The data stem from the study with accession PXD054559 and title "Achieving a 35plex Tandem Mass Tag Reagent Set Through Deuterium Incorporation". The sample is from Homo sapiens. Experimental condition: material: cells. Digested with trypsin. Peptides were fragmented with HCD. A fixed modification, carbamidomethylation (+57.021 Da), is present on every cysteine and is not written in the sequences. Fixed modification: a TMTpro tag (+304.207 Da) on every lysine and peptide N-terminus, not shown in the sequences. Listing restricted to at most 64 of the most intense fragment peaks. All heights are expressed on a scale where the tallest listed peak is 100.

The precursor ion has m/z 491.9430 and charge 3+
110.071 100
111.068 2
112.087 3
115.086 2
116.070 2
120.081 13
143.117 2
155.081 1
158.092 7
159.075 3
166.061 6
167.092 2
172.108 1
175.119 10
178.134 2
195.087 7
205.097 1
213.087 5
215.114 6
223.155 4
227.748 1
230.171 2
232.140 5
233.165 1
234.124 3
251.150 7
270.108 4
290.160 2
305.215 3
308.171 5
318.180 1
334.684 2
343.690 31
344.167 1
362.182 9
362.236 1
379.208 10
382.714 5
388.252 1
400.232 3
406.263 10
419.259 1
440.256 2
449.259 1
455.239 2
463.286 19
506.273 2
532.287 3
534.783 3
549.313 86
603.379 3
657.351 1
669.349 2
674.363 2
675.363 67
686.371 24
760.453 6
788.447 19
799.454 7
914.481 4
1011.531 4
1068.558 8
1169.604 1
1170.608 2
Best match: TGPN(deam)LHGLFGR
Match confidence: near certain
Could also be: none
Mods: deamidation on N4
Calculated monoisotopic mass: 1472.8061 Da
Mass error: +0.8 ppm
Marked peaks:
110.071  imm H
549.313  y5
675.363  b4
343.690  y6++
686.371  y6
788.447  b5
463.286  b2
120.081  imm F
379.208  y3
406.263  b1
175.119  y1
362.182  y3-NH3
1068.558  y10
799.454  y7
195.087  HG internal
158.092  y1-NH3
251.150  LH internal
215.114  y2-NH3
760.453  a5
308.171  LHG internal
232.140  y2
213.087  PN(deam) internal
270.108  GPN(deam) internal
223.155  LH-CO internal
1011.531  y9
914.481  y8
532.287  y5-NH3
400.232  y7++
534.783  y10++
112.087  imm R-NH3
305.215  whole tag
167.092  HG-CO internal
669.349  y6-NH3
506.273  y9++
455.239  HGLF internal
155.081  GP internal
318.180  GLF internal
205.097  FG internal
657.351  b4-H2O